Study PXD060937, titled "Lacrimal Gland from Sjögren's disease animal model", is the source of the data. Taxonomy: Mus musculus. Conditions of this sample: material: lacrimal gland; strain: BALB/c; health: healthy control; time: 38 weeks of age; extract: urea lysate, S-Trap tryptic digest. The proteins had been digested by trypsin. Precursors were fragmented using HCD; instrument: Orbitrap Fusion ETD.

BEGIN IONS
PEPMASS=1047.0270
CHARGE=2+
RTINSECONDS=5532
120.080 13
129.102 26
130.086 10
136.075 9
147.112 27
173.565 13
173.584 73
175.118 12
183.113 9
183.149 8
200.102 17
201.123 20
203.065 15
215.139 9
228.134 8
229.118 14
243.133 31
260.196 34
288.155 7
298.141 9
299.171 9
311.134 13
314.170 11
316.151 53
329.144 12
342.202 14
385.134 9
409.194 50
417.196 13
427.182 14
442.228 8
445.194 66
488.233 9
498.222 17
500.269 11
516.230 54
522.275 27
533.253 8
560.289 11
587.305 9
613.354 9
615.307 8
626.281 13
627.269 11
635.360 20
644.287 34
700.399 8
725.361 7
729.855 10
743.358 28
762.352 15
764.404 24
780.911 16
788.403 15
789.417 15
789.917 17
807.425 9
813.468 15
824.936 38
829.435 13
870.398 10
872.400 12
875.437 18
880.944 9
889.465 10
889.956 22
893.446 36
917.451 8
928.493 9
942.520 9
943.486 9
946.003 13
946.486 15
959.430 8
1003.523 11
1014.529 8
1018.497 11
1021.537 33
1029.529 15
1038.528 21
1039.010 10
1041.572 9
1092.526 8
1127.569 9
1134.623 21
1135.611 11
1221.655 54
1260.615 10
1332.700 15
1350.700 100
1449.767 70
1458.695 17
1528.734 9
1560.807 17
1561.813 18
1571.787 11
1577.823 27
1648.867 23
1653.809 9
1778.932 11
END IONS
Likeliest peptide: SDLEAQVESLKEELLC(+45.99)LK
How sure: 65%
Could also be: SDLEAQVESLKEELIC(+45.99)LK (confidence 30%)
Observed mass: 2092.039 Da
Fragment ions (best match): 129.102 y(1)-H2O, 130.086 y(1)-NH3, 147.112 y(1), 183.113 int. SL-H2O, 200.102 int. AQ, 201.123 int. SL, 203.065 b(2), 215.139 int. LE-CO, 228.134 int. QV, 229.118 int. DL, 243.133 int. LE, 260.196 y(2), 288.155 a(3), 298.141 b(3)-H2O, 299.171 int. AQV, 311.134 int. EAQ-H2O, 314.170 int. LEA, 316.151 b(3), 329.144 int. EAQ, 409.194 y(3), 417.196 a(4), 427.182 b(4)-H2O, 442.228 int. LEAQ, 445.194 b(4), 488.233 a(5), 498.222 b(5)-H2O, 500.269 int. LKEE, 516.230 b(5), 522.275 y(4), 626.281 b(6)-H2O, 627.269 b(6)-NH3, 635.360 y(5), 644.287 b(6), 729.855 b(13)²⁺, 743.358 b(7), 764.404 y(6), 780.911 y(13)-NH3²⁺, 789.417 y(13)²⁺, 789.917 y(13)²⁺ isotope, 824.936 y(14)²⁺, 872.400 b(8), 875.437 y(7)-H2O, 880.944 y(15)-NH3²⁺, 889.465 y(15)²⁺, 893.446 y(7), 946.003 y(16)²⁺, 959.430 b(9), 1003.523 y(17)²⁺, 1021.537 y(8), 1038.528 prec-NH3²⁺, 1134.623 y(9), 1221.655 y(10), 1332.700 y(11)-H2O, 1350.700 y(11), 1449.767 y(12), 1458.695 b(13), 1560.807 y(13)-NH3, 1561.813 y(13)-NH3 isotope, 1571.787 b(14), 1577.823 y(13), 1648.867 y(14)